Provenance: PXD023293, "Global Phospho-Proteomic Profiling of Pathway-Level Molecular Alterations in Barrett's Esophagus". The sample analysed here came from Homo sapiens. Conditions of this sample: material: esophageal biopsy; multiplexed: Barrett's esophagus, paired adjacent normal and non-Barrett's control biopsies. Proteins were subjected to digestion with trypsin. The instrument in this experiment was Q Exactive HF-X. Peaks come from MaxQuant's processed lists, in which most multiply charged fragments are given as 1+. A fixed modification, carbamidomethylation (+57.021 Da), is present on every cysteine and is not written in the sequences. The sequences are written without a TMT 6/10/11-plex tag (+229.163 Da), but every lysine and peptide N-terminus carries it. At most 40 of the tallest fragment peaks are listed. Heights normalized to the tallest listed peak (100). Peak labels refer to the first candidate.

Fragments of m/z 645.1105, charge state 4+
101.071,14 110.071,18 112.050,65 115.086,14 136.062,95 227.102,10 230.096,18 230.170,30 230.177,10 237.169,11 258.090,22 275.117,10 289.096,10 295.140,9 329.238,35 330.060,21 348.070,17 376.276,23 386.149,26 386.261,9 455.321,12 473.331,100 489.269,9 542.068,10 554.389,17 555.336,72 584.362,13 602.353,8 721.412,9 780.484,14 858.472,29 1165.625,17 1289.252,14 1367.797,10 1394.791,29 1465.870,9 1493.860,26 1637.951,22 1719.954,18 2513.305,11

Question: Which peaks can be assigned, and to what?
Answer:
376.28  y1
473.33  y2
237.17  y2++
858.47  y5
1637.95  y10
329.24  b1
555.34  b3
1394.79  b8
1493.86  b9
1719.95  b11
455.32  y2-H2O
584.36  y3-NH3
1165.63  y8-H2O
1465.87  a9
227.10  int PE
230.10  int PC-CO
258.09  int PC
289.10  int CQ
386.15  int PCQ
554.39  int PKV
780.48  int PKVPE
101.07  imm. Q
230.17  intact tag

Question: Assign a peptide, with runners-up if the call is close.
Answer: VPEPCQPKVPEPCQPK
Match confidence: 0.99
Other candidates: none close

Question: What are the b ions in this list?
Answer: b1, b3, b8, b9 and b11.

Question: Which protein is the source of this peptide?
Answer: Cornifin-A (SPRR1A, P35321), residues 53 to 68.

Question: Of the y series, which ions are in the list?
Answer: y1, y2, y5 and y10.